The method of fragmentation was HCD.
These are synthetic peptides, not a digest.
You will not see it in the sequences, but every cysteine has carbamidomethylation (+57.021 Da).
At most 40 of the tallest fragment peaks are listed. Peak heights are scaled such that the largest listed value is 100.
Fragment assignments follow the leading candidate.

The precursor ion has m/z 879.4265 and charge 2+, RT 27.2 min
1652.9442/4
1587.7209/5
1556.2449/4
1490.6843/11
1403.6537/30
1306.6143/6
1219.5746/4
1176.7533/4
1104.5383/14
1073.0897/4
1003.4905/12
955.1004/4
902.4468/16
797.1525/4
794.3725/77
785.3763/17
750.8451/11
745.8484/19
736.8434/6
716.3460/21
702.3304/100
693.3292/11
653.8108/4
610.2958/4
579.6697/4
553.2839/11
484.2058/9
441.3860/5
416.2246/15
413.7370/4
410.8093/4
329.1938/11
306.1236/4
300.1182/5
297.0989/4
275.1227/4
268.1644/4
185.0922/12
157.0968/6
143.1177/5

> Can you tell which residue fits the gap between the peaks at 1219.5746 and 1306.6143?
Taking the difference yields 87.0397, in agreement with serine (S), residue mass 87.0320.

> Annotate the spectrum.
| m/z | ion |
|---|---|
| 329.1938 | y3 +PGR |
| 416.2246 | y4 +S |
| 553.2839 | y5 +H |
| 716.3460 | y6 +Y |
| 902.4468 | y8 +SV |
| 1003.4905 | y9 +T |
| 1104.5383 | y10 +T |
| 1219.5746 | y11 +D |
| 610.2958 | y11^2 |
| 1306.6143 | y12 +S |
| 653.8108 | y12^2 |
| 1403.6537 | y13 +P |
| 702.3304 | y13^2 |
| 1490.6843 | y14 +S |
| 745.8484 | y14^2 |
| 1587.7209 | y15 +P |
| 794.3725 | y15^2 |
| 268.1644 | b3 +GLP |
| 693.3292 | y13-H2O^2 |
| 736.8434 | y14-H2O^2 |
| 785.3763 | y15-H2O^2 |
| 143.1177 | a2 |
| 157.0968 | PS-CO internal |
| 185.0922 | PS internal |
| 300.1182 | PSD internal |
| 484.2058 | PSPSD internal |

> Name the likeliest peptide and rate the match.
GLPSPSDTTSVYHSPGR (secure)

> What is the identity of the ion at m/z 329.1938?
It is y3 at m/z 329.1938: the last 3 residues (PGR), charge 1+.

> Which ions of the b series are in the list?
b3.

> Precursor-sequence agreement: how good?
Since the calculated m/z is 879.4263, the error works out to +0.2 ppm.

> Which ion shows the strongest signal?
The peak at m/z 702.3304 comes from y13^2, that is, the last 13 residues (PSDTTSVYHSPGR), charge 2+.